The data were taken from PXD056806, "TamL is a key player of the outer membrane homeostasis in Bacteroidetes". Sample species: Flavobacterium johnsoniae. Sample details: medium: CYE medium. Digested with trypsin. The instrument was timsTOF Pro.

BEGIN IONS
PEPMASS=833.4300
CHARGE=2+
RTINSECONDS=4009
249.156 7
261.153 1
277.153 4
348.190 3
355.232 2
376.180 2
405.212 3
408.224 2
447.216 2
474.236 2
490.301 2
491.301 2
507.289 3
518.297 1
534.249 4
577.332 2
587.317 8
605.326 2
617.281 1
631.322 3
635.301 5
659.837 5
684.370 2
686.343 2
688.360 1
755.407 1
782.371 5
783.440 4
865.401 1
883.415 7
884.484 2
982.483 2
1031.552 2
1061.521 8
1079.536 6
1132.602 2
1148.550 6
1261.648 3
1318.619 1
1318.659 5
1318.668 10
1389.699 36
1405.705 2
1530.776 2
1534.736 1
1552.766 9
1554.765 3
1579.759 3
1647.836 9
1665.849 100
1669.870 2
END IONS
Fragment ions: 1665.849 -> precursor, 1389.699 -> y14, 1318.668 -> y13, 1552.766 -> y15, 1061.521 -> y10-H2O, 587.317 -> b6, 883.415 -> y8, 249.156 -> a2, 1148.550 -> y11, 1079.536 -> y10, 659.837 -> y13^2, 635.301 -> y6, 782.371 -> y7, 277.153 -> b2, 783.440 -> b8, 534.249 -> y5, 631.322 -> y12^2, 405.212 -> b4, 1261.648 -> y12, 348.190 -> b3, 376.180 -> y3, 684.370 -> b7, 686.343 -> y14-H2O^2, 884.484 -> b9, 1031.552 -> b10, 1132.602 -> b11, 982.483 -> y9, 447.216 -> y4, 1405.705 -> b14, 490.301 -> a5, 518.297 -> b5, 1534.736 -> y15-H2O, 261.153 -> y2, 865.401 -> y8-H2O, 617.281 -> y6-H2O
Match: LYAGLS[Dehydrated]PVTFTSADNK
Assignment confidence: 85%
Runners-up: none of these (15%)
Formula: C76H116N18O24 | Monoisotopic mass: 1664.8410 Da | Intensity explained: 87% | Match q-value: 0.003